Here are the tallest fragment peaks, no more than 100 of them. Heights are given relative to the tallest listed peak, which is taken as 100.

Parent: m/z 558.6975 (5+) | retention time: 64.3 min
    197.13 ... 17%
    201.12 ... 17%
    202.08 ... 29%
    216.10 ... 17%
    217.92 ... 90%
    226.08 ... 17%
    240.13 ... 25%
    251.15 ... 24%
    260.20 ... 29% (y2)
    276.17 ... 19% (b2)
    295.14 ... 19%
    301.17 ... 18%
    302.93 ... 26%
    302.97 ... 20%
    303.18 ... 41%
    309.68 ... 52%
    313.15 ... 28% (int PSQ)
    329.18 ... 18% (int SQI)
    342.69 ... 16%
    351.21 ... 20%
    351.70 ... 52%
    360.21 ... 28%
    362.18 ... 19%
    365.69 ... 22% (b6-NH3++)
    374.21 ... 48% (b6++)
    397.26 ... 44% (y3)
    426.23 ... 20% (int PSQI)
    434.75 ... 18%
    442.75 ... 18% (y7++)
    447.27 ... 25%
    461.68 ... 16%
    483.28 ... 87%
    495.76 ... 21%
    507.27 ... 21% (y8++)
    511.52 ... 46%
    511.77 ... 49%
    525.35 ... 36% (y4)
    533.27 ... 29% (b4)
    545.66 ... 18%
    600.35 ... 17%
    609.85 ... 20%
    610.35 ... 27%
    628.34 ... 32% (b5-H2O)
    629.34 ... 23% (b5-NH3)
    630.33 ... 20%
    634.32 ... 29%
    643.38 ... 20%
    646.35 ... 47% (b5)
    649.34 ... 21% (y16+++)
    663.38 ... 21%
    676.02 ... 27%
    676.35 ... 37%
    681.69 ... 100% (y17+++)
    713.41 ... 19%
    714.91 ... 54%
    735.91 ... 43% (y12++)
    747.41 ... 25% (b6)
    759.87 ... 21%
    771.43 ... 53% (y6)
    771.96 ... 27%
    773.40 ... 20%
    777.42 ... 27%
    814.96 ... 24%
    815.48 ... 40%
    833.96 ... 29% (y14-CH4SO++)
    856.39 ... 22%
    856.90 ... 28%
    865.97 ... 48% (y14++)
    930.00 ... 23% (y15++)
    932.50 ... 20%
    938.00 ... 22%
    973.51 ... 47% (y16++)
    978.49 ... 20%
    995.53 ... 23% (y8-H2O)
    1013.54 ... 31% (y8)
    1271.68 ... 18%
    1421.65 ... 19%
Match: FKEQLTPSQIM(+15.99)SLEKEIMDKHLK (99%)
Modified residues: oxidation on M11
Chemical formula: C123H205N31O38S2
Precursor mass error: +0.3 ppm
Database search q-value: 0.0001
Precursor neutral mass: 2788.451 Da

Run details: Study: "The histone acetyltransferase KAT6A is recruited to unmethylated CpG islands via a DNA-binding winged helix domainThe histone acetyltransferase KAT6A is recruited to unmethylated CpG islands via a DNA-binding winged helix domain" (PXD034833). The sample comes from Homo sapiens. Conditions of this sample: strain: HEK293; material: cells; extract: FLAG immunoprecipitation. Proteins were proteolysed with trypsin. Instrument = Q Exactive HF; fragmentation = HCD.